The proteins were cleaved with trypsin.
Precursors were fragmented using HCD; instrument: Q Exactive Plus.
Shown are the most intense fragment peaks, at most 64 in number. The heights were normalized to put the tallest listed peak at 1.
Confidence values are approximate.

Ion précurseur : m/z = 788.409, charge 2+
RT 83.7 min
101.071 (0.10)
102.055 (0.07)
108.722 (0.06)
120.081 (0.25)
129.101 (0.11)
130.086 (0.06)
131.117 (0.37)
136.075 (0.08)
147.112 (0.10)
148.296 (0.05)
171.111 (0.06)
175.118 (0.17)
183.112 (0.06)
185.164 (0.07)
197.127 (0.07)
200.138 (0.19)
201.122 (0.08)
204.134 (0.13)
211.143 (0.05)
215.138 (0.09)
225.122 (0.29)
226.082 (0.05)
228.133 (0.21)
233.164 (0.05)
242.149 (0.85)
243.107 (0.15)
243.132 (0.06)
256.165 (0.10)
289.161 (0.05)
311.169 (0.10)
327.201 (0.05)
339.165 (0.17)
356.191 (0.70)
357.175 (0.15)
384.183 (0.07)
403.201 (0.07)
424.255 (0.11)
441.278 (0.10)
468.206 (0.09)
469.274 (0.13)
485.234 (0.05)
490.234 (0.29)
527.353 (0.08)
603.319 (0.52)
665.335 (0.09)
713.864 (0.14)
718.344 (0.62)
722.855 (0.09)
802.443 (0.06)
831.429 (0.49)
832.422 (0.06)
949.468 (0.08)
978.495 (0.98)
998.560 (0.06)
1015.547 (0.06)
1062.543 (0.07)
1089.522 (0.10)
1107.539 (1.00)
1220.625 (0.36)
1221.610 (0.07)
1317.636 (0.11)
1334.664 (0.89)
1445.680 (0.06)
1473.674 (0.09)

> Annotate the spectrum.
y9 1107.539; y8 978.495; y11 1334.664; b2 242.149; b3 356.191; y6 718.344; y5 603.319; y7 831.429; y10 1220.625; y4 490.234; b2-17 225.122; imm. F 120.081; int NL 228.133; int NL-28 200.138; b3-17 339.165; y1 175.118; int NLE 357.175; int QN 243.107; b4 469.274; y11-17 1317.636; a4 441.278; y9-18 1089.522; imm. Q 101.071; y12-18^2 722.855; int LE-28 215.138; int LS 201.122; imm. E 102.055; y3 403.201; int LS-18 183.112; int LE 243.132; y2 289.161; int QNLE 485.234

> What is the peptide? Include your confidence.
LQNLEFLDLSNNR 0.99